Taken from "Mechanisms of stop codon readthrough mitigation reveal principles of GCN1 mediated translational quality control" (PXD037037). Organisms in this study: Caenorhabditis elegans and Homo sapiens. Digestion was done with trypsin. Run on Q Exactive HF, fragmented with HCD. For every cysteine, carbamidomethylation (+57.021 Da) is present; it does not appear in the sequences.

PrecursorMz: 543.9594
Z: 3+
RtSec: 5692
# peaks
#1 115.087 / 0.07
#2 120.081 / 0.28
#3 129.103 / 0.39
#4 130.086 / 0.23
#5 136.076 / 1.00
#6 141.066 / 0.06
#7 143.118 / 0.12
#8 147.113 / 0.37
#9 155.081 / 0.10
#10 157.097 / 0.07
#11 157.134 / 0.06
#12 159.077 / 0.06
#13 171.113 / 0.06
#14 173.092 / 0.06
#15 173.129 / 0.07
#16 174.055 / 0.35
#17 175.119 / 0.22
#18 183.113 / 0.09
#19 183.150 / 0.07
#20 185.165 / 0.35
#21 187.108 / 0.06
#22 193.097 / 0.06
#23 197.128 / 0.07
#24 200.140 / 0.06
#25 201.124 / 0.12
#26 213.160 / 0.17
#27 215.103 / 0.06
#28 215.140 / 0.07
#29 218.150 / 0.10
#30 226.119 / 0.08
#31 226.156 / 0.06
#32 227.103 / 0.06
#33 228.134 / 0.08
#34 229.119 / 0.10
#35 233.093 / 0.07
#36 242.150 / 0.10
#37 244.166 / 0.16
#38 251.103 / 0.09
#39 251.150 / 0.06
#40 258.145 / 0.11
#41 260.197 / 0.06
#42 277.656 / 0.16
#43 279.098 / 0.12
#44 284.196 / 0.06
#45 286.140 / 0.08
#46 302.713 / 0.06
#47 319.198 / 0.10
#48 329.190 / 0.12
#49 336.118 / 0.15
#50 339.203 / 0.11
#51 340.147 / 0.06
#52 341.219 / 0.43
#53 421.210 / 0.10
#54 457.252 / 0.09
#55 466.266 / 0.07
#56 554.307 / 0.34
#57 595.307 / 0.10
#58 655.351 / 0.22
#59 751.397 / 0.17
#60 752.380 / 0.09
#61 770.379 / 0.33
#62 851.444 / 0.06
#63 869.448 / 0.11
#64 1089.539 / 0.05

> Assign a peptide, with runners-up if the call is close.
#1 VIAGVTGYVDTPQGPR - 99%

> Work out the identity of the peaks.
internal-GV-CO (129.103), Imm-Y (136.076), internal-TG-H2O (141.066), internal-GP (155.081), internal-GV (157.097), internal-TG (159.077), internal-VT-CO (173.129), y1 (175.119), internal-VT-H2O (183.113), a2 (185.165), internal-VD-CO (187.108), internal-VT (201.124), b2 (213.160), internal-VD (215.103), internal-PQ (226.119), internal-AGV (228.134), internal-IAG (242.150), internal-GVT (258.145), y5 2+ (277.656), b3 (284.196), y3 (329.190), b4 (341.219), internal-VTGY (421.210), y4 (457.252), y5 (554.307), y6 (655.351), y7 (770.379), y8-H2O (851.444), y8 (869.448), y10 (1089.539)